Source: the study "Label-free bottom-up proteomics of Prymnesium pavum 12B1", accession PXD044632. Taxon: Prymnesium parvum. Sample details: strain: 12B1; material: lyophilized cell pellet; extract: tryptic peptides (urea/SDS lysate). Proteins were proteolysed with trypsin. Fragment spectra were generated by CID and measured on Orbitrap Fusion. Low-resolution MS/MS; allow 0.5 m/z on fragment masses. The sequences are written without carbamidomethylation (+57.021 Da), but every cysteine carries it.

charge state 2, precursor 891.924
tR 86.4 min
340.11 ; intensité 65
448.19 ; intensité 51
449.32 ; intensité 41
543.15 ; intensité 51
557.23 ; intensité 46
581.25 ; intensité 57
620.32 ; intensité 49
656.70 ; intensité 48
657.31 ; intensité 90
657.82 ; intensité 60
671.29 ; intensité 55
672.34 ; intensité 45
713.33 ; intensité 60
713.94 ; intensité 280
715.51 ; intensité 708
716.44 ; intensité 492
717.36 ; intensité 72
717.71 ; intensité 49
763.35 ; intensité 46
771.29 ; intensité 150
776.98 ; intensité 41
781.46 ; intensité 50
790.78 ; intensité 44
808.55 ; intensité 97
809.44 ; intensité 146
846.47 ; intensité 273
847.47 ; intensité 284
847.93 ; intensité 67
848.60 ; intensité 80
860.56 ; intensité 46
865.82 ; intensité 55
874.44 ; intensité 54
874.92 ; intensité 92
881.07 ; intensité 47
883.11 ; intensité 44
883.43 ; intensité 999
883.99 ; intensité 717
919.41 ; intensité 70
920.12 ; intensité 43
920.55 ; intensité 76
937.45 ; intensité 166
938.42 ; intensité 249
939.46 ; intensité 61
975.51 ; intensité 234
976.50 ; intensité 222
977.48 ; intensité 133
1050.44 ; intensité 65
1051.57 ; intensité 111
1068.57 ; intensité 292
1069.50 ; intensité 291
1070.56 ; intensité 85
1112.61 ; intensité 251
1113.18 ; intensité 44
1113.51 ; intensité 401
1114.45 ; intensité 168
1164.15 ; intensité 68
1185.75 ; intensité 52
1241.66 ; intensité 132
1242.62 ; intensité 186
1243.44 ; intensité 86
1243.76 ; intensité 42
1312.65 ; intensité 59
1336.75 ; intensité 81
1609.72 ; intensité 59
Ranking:
  ELDLAEHEMPGLMAAR [0.99]
Mods: none
Molecular formula: C75H123N21O25S2
Share of listed intensity explained: 30%
Cleavages seen: 9 of 15
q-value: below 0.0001
Neutral mass: 1781.833 Da
Stretches of unproven order: E1-L2, P10-L12, M13-R16
Marked peaks: [(448.19, "y4"), (715.51, "y7"), (846.47, "y8"), (975.51, "y9"), (1112.61, "y10"), (1241.66, "y11"), (1312.65, "y12"), (713.33, "y13^2"), (771.29, "y14^2"), (671.29, "b6"), (808.55, "b7"), (937.45, "b8"), (1068.57, "b9"), (340.11, "b3-H2O"), (919.41, "b8-H2O"), (1050.44, "b9-H2O"), (883.11, "p-H2O^2")]